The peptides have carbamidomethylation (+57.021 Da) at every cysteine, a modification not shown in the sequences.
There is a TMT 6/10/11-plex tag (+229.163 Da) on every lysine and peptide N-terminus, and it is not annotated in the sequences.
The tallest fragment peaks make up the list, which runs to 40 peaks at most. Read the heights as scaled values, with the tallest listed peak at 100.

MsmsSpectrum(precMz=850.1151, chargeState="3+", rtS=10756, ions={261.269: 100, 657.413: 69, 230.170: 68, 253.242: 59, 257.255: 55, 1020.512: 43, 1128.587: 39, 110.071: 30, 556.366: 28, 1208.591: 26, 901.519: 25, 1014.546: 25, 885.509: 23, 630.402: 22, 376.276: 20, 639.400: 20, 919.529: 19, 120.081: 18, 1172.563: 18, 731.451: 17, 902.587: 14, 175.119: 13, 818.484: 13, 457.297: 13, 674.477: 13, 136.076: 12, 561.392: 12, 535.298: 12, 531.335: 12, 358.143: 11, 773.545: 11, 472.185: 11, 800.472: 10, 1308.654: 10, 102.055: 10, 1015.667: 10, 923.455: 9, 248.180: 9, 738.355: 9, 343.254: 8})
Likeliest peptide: INVTPMENIVSTPSVSDVNFR [99%]
Mods: only the fixed ones | Molecular formula: C108[13C]4H183N28[15N]O36S | Calculated monoisotopic mass: 2547.3206 Da | Share of listed intensity explained: 47% | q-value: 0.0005 | Species: Mytilus galloprovincialis | Measured neutral mass: 2547.323 Da | Order not fixed by the main ion series: P5-M6, I9-V10, S11-T12, S14-D17, V18-F20
Fragment assignments: 102.055 = E immonium, 120.081 = F immonium, 175.119 = y1+, 230.170 = cleaved tag, 343.254 = b1+, 358.143 = int. PME, 457.297 = b2+, 472.185 = int. PMEN, 535.298 = y4+, 556.366 = b3+, 639.400 = b4-H2O+, 657.413 = b4+, 885.509 = b6+, 923.455 = y8+, 1014.546 = b7+, 1020.512 = y9+, 1128.587 = b8+, 1208.591 = y11+

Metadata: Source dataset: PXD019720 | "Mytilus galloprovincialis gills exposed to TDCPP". Organism: Mytilus galloprovincialis. Mediterranean mussels were exposed for 7 and 28 days to seawater (control), an acetone solvent control, or 10 µg/L of the flame retardant TDCPP, and their gill proteomes were compared. Gill protein pools from the six treatments were labelled with TMT 6-plex, with one pool per treatment in each of three multiplexed experiments. Each experiment was split into eight high-pH reversed-phase fractions. Recorded for this sample: run type: fraction series; material: gills; mixed conditions: control, solvent control (acetone) and TDCPP 10 µg/L at 7 and 28 days; extract: high pH reversed-phase peptide fraction; fraction: fraction 5. Digested with trypsin. Instrument for these spectra: LTQ Orbitrap Elite.